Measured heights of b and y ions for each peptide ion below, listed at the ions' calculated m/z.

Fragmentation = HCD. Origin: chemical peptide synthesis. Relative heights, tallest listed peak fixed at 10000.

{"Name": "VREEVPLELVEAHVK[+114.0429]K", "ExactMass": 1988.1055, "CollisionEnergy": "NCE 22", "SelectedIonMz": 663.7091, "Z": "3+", "moz": [147.113,313.193,348.711,355.695,389.251,413.233,462.767,476.759,488.319,519.309,533.301,582.835,613.330,625.378,640.372,647.356,682.875,688.898,696.415,738.433,751.404,800.938,823.467,825.458,922.007,924.526,952.510,1037.610,1065.594,1164.662,1166.653,1293.705,1364.742], "y": [2800,1400,2200,1600,2200,1100,2500,5801,2500,4099,7300,3201,4700,5498,2200,2200,900,1700,5801,800,3601,2200,2400,10000,7700,5400,9702,2100,5098,1400,800,1200,900], "annotation": ["y1+","y4++","y5++","b6++","y2+","y6++","y7++","b8++","y3+","y8++","b9++","b10++","b5+","y4+","y10++","b11++","b12++","y11++","y5+","y12++","b13++","b14++","b7+","y6+","b15++","y7+","b8+","y8+","b9+","b10+","y9+","b11+","b12+"]}

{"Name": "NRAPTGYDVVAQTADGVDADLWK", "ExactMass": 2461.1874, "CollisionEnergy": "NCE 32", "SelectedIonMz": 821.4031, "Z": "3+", "moz": [147.113,333.192,342.188,438.204,446.276,487.738,537.272,540.289,561.303,597.310,632.340,687.344,747.367,760.374,846.436,875.401,903.457,974.469,1018.484,1073.537,1089.521,1144.575,1190.569,1272.633,1318.627,1389.664], "y": [2000,2400,400,1700,600,3799,1000,400,600,400,1400,700,1801,900,500,10000,3000,7700,2500,5098,3701,3501,2700,1200,600,800], "annotation": ["y1+","y2+","b3+","b8++","y3+","b9++","b10++","b5+","y4+","b6+","y5+","b13++","y6+","b7+","y7+","b8+","y8+","b9+","y9+","b10+","y10+","b11+","y11+","b12+","y12+","y13+"]}

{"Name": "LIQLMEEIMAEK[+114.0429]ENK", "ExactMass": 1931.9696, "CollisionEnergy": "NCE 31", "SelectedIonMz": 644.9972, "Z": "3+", "moz": [147.113,227.175,261.156,355.234,390.198,416.712,468.318,482.232,538.774,603.295,632.336,667.816,728.401,733.337,761.379,789.879,832.416,836.918,853.908,857.444,963.456,1076.541,1205.583,1334.626,1465.666], "y": [1899,5200,2600,3999,3501,800,800,1400,500,600,3000,700,800,1300,4900,1600,9600,700,2500,2900,10000,3401,2500,1899,1000], "annotation": ["y1+","b2+","y2+","b3+","y3+","y6++","b4+","y7++","y8++","y9++","y4+","y10++","b6+","y11++","y5+","y12++","y6+","b13++","y13++","b7+","y7+","y8+","y9+","y10+","y11+"]}

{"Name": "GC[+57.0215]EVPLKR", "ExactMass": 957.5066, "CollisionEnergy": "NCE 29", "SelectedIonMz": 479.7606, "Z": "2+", "moz": [175.119,218.059,257.179,303.214,306.713,347.102,371.235,416.298,446.170,451.250,513.351,612.419,741.462], "y": [1000,3501,400,200,300,4199,200,200,400,800,10000,2700,4299], "annotation": ["y1+","b2+","y4++","y2+","y5++","b3+","y6++","y3+","b4+","y7++","y4+","y5+","y6+"]}

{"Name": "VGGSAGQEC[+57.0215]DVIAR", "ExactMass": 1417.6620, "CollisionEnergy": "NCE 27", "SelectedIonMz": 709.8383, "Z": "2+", "moz": [157.097,175.119,214.119,246.156,301.151,359.240,372.188,429.209,458.309,495.737,524.248,557.268,559.767,573.336,603.283,631.793,660.304,686.310,733.366,846.341,862.409,961.368,990.467,1047.489,1060.436,1118.526,1173.521,1205.558,1244.558,1262.579,1319.601], "y": [600,1300,600,3101,1200,2900,1600,400,1400,400,600,900,1100,1300,1200,2400,3201,600,4099,200,6699,600,2800,10000,500,3401,500,400,200,400,600], "annotation": ["b2+","y1+","b3+","y2+","b4+","y3+","b5+","b6+","y4+","y8++","y9++","b7+","y10++","y5+","y11++","y12++","y13++","b8+","y6+","b9+","y7+","b10+","y8+","y9+","b11+","y10+","b12+","y11+","b13+","y12+","y13+"]}

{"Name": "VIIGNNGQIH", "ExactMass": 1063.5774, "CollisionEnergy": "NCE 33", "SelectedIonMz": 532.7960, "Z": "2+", "moz": [156.077,213.160,269.161,426.720,454.241,568.284,682.327,739.348,852.432], "y": [10000,8398,2000,1100,2200,1300,1899,7798,8701], "annotation": ["y1+","b2+","y2+","y8++","y4+","y5+","y6+","y7+","y8+"]}

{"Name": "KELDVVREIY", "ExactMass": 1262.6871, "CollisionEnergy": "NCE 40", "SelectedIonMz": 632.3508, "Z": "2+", "moz": [182.081,258.145,295.165,371.229,420.751,485.272,486.256,541.814,580.309,585.324,679.377,684.393,778.446,840.494,893.473,969.536,1006.557,1135.599], "y": [1539,1923,385,1154,385,961,769,192,1923,385,3077,1539,9038,192,6732,577,10000,6732], "annotation": ["y1+","b2+","y2+","b3+","b7++","b8++","b4+","b9++","y4+","b5+","y5+","b6+","y6+","b7+","y7+","b8+","y8+","y9+"]}

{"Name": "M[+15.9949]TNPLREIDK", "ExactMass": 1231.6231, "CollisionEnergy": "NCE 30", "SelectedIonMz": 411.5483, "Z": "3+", "moz": [147.113,249.090,262.140,330.687,375.224,387.229,435.756,492.777,504.266,543.301,660.367,773.452,870.504], "y": [1700,500,1100,800,400,700,10000,3201,300,1100,400,400,1000], "annotation": ["y1+","b2+","y2+","y5++","y3+","y6++","y7++","y8++","y4+","y9++","y5+","y6+","y7+"]}

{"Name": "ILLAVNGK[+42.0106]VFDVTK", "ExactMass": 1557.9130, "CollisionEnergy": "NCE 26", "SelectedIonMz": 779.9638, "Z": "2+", "moz": [147.113,227.175,248.160,340.259,347.229,411.297,462.256,510.365,525.285,574.819,609.324,610.338,624.408,666.880,681.429,708.393,723.422,851.535,878.498,935.520,950.603,1049.563,1097.672,1148.631,1212.699,1219.668,1332.752,1445.836], "y": [400,7202,1500,3701,600,2900,1300,1100,400,1000,2400,800,500,2600,200,1899,500,300,900,3899,300,10000,100,5601,200,5698,3201,100], "annotation": ["y1+","b2+","y2+","b3+","y3+","b4+","y4+","b5+","y9++","y10++","y5+","y11++","b6+","y12++","b7+","y6+","y13++","b8+","y7+","y8+","b9+","y9+","b10+","y10+","b11+","y11+","y12+","y13+"]}

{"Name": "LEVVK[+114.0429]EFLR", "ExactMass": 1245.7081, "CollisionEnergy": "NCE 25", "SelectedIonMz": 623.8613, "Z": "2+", "moz": [175.119,243.134,288.203,342.202,403.730,435.271,441.271,453.264,502.798,564.314,567.319,683.409,806.452,812.451,905.520,959.520,1004.589,1072.604,1133.631], "y": [2000,8799,1300,4900,500,1500,1400,1899,10000,3701,2500,1500,7798,800,7402,800,7798,1600,900], "annotation": ["y1+","b2+","y2+","b3+","y5++","y3+","b4+","y6++","y7++","y4+","y8++","b5+","y5+","b6+","y6+","b7+","y7+","b8+","y8+"]}

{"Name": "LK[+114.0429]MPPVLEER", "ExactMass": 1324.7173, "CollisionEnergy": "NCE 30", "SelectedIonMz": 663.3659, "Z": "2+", "moz": [175.119,304.162,356.229,371.708,420.235,433.204,485.755,487.270,546.288,606.824,645.357,742.409,780.444,839.462,970.503], "y": [400,500,1600,100,1500,100,100,3000,300,300,100,1100,100,10000,5801], "annotation": ["y1+","y2+","b2+","y6++","y7++","y3+","y8++","b3+","y4+","y9++","y5+","y6+","b6+","y7+","y8+"]}